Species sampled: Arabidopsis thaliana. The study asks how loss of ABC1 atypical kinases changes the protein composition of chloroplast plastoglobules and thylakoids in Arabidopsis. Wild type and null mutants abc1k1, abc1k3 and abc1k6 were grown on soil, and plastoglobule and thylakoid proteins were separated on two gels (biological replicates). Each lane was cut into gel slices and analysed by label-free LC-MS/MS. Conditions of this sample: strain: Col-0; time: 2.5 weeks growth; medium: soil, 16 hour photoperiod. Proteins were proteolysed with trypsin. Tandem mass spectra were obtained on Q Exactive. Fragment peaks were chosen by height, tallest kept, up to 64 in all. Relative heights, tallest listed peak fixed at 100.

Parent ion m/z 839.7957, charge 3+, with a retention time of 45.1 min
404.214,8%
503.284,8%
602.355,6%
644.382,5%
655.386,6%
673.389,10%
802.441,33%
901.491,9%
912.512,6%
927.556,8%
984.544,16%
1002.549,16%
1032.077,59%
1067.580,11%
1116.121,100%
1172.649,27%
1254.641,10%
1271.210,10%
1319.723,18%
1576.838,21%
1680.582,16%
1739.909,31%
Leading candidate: GASAPAPLLYKEFGITVEAVVDAAK (firm)
Modifications: none
Theoretical neutral mass: 2516.3526 Da
Precursor error: +5.0 ppm
Bond coverage: 14 of 24
Precursor neutral mass: 2516.365 Da
Cleavage: one end was not made by the enzyme
Order not shown by the fragments: G1-A4, P7-L9, K11-E12, G14-I15, D22-K25
Fragment annotation: 404.214 [y(4)]; 503.284 [y(5)]; 602.355 [y(6)]; 655.386 [y(7)-H2O]; 673.389 [y(7)]; 802.441 [y(8)]; 901.491 [y(9)]; 984.544 [y(10)-H2O]; 1002.549 [y(10)]; 1032.077 [y(19)^2]; 1067.580 [y(20)^2]; 1116.121 [y(21)^2]; 1172.649 [y(12)]; 1319.723 [y(13)]; 1576.838 [y(15)]; 1739.909 [y(16)]